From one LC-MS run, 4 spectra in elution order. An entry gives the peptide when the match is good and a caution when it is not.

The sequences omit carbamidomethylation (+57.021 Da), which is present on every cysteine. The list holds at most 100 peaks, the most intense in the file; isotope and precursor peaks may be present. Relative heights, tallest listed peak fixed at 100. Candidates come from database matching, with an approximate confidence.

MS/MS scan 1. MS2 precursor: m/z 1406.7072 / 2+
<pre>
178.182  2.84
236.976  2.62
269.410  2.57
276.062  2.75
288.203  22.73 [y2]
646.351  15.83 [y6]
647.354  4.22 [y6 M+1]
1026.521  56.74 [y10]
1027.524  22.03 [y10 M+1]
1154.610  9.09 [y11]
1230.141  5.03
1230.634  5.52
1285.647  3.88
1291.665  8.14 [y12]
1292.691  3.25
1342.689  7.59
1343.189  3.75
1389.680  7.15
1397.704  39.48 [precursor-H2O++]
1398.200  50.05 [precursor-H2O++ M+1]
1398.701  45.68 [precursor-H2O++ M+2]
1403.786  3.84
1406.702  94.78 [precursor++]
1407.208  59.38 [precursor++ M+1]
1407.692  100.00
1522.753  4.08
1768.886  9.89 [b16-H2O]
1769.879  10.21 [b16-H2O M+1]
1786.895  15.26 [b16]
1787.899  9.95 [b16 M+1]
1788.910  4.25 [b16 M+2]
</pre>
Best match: EPQPEVAAAEEEKLHKPPADSGVDLR
Probability: 0.60
Could also be: anything else (0.40)

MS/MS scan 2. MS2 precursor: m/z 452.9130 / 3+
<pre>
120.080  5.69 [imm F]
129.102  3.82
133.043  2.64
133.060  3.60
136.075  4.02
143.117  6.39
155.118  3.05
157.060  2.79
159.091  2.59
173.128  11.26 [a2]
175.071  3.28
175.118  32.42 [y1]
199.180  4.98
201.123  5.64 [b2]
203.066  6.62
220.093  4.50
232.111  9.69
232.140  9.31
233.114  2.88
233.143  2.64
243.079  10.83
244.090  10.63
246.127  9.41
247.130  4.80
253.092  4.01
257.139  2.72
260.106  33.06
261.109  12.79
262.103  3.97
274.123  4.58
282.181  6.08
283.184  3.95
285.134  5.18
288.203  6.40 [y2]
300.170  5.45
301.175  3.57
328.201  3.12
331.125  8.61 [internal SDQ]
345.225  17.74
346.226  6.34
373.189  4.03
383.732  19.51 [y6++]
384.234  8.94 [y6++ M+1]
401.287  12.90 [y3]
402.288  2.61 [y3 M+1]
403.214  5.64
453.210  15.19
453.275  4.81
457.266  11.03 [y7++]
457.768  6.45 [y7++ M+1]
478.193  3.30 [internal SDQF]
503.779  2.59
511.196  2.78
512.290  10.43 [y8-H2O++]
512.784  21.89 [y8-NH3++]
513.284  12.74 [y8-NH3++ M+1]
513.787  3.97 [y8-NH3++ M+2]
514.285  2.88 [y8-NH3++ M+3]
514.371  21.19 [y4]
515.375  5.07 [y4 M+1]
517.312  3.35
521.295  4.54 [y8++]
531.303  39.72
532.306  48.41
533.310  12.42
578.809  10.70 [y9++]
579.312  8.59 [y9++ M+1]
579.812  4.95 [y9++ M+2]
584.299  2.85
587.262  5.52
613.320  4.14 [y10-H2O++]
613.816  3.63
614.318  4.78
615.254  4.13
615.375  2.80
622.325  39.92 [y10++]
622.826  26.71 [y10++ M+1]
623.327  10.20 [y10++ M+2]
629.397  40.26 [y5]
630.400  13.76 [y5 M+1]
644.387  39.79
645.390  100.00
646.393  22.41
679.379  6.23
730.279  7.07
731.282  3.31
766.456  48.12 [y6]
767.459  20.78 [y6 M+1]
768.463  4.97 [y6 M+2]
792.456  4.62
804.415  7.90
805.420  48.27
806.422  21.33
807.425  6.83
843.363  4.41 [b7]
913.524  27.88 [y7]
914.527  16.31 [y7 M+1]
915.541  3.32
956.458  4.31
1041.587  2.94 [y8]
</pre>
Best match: LSDQFHDILIR
Probability: 0.99
Formula: C61H97N17O18
Precursor error: -1.9 ppm
Intensity explained: 43%
Bond coverage: 10 of 10
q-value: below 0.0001
From protein: Programmed cell death protein 6 (PDCD6, O75340)
Stretches of unproven order: none
Further peaks fit a co-eluting peptide: VCLWIGR, 2+, precursor 452.25. Ions: y2 232.14 | b2 260.11 | y3 345.23 | b3 373.19 | y4 531.30 | y5 644.39 | y6 804.42

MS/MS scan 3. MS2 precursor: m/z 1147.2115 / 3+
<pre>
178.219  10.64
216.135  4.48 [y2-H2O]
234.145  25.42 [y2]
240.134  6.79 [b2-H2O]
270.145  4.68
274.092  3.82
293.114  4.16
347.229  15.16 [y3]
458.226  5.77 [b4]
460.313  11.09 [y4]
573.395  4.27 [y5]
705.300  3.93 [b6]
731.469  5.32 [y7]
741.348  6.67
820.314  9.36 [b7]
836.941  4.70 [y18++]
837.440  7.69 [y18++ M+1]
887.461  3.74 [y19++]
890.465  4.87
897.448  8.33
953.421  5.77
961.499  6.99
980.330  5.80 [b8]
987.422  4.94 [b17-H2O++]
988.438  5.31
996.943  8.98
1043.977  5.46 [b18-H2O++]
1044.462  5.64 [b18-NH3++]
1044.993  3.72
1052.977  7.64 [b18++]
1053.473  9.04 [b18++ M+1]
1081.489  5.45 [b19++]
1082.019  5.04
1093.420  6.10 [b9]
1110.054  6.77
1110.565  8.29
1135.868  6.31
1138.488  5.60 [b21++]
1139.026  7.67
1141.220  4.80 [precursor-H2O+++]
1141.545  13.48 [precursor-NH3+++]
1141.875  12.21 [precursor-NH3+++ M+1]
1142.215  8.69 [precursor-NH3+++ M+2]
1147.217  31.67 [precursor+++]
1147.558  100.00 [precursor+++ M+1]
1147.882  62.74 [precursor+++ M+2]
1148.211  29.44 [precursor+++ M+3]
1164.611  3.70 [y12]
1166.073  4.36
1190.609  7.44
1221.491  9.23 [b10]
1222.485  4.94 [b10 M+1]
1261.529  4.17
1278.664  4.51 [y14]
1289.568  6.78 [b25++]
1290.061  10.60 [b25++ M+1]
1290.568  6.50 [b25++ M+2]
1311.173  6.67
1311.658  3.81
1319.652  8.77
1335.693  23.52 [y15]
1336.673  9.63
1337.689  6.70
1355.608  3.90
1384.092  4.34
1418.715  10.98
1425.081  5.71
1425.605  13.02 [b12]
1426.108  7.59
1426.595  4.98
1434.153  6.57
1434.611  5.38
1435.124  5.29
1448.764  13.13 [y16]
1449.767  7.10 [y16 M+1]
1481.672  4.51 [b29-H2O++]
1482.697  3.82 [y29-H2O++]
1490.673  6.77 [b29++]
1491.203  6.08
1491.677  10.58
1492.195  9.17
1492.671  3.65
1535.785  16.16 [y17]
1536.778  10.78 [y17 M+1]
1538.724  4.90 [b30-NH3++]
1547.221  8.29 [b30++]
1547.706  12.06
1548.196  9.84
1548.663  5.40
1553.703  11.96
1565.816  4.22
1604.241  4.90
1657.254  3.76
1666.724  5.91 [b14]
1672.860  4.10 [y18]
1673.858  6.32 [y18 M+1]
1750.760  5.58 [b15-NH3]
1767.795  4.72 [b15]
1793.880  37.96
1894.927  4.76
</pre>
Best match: KEAESCDCLQGFQLTHSLGGGTGSGMGTLLISK
Probability: 0.70
Could also be: KEAESCDCLQGFQLTHSLGGGTGSGMGTLLLSK (0.30)
Further peaks fit a co-eluting peptide: STVLTPMFVETQASQGTLQTR, 2+, precursor 1148.08. Ions: y8 890.47 | y9 961.50 | y11 1190.61 | y12 1319.65 | y13 1418.72 | y16 1793.88 | y17 1894.93

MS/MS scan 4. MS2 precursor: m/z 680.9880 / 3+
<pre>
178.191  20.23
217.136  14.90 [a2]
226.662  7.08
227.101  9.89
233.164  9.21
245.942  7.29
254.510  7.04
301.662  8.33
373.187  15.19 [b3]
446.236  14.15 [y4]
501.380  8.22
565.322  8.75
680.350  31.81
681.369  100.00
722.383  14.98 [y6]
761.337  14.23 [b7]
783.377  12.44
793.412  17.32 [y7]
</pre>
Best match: MIQMAGEIADGMAYLNANK
Probability: 0.90
Formula: C86H141N23O28S3
Precursor error: -2.8 ppm
Intensity explained: 28%
Bond coverage: 5 of 18
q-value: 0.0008
From protein: Insulin-like growth factor 1 receptor (IGF1R, P08069)
Stretches of unproven order: M1-Q3, M4-E7, I8-M12, Y14-L15, N16-K19

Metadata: The sample comes from Homo sapiens. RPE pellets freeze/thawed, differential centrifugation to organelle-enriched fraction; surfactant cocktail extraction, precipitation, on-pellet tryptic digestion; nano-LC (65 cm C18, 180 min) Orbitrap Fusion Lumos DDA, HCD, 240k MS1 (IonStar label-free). Peptides were produced with trypsin as the protease. Spectra were acquired on Orbitrap Fusion Lumos.